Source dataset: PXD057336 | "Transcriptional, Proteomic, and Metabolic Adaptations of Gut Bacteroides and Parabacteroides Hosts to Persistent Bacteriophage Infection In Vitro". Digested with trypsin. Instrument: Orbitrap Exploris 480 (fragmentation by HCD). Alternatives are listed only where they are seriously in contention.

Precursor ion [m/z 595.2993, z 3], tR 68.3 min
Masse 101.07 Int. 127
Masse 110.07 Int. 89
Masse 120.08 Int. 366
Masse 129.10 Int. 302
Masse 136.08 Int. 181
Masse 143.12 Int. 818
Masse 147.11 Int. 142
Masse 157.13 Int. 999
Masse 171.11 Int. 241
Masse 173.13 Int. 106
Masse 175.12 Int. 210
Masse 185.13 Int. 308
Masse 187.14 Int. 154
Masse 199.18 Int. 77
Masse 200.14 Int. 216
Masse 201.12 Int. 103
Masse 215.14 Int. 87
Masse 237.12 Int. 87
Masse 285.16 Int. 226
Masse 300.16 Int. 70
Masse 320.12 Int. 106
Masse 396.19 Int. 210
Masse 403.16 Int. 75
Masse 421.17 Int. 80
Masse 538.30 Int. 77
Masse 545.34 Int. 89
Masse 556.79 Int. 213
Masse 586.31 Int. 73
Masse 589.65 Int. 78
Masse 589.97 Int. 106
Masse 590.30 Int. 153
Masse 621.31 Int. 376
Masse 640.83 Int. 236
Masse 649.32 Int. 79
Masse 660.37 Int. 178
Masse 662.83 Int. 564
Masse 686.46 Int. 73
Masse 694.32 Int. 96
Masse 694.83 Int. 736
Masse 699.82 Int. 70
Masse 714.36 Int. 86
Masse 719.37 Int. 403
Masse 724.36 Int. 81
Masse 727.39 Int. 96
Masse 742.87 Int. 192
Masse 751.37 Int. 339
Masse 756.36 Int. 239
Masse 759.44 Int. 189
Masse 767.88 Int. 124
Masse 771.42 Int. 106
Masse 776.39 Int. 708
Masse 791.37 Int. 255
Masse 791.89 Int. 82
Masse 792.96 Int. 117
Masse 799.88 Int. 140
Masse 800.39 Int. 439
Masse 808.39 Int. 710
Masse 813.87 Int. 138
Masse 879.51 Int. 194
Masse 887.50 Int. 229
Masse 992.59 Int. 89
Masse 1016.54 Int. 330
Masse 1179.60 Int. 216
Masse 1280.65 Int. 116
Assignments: 175.12: y(1), 545.34: y(4), 660.37: y(5), 759.44: y(6), 887.50: y(7), 1016.54: y(8), 1179.60: y(9), 590.30: y(9)^2, 1280.65: y(10), 640.83: y(10)^2, 714.36: y(11)^2, 742.87: y(12)^2, 800.39: y(13)^2, 185.13: b(2), 300.16: b(3), 200.14: y(3)-17^2, 791.37: y(13)-18^2, 157.13: a(2), 320.12: int. DGF, 403.16: int. YEQ-18, 421.17: int. YEQ, 101.07: immonium Q, 120.08: immonium F, 136.08: immonium Y
Potential peptides: {"ALDGFTYEQVDELKR": 0.99}
Mods: none
Calculated monoisotopic mass: 1782.8788 Da
Mass error: -1.5 ppm
Matched intensity: 38%
Bond coverage: 11 of 14
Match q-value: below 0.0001
Precursor neutral mass: 1782.876 Da
Residues the ladder does not order: A1-L2, E12-K14